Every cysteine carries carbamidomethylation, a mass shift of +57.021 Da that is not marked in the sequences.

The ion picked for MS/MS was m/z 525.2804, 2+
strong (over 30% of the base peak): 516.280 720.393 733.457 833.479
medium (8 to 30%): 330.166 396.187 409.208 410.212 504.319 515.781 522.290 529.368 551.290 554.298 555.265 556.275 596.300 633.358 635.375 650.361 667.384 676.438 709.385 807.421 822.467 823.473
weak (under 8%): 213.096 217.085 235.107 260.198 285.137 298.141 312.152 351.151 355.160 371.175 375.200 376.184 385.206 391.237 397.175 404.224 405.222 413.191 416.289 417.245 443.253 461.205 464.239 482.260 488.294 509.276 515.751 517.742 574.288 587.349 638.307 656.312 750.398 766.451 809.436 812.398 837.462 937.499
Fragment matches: y2 +IK 260.20; y3 +M 391.24; y4 +I 504.32; y5 +E 633.36; y6 +S 720.39; y7 +L 833.48; y7++ 417.25; b2 +DT 217.09; b3 +L 330.17; b3-H2O 312.15; parent-H2O++ 516.28; int(LSEI) 443.25; int(SEIM) 461.21
Matches:
- DTLSEIMIK | 99%
Mods: none; Mass error: -1.1 ppm; Share of listed intensity explained: 37%; Bond coverage: 6 of 8; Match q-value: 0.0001; From protein: DUF4199 domain-containing protein (BB050_02394, A0AAC9D050); Protein positions: 105-113; Measured neutral mass: 1048.546 Da
Likely interfering peptide: LDLISGFSAK (2+, m/z 525.79): y6 596.30; y7 709.39; y8 822.47; y9 937.50

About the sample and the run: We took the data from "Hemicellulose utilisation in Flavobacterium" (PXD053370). The specimen is from Flavobacterium sp. F52. Whole-cell proteomics of Flavobacterium strains grown on xyloglucan versus glucose as sole carbon source to identify the machinery for xyloglucan utilisation. Triplicate cultures were compared by label-free quantification, revealing an induced polysaccharide utilisation locus (XyGUL). The digesting enzyme was trypsin. Tandem mass spectra were obtained on Orbitrap Fusion.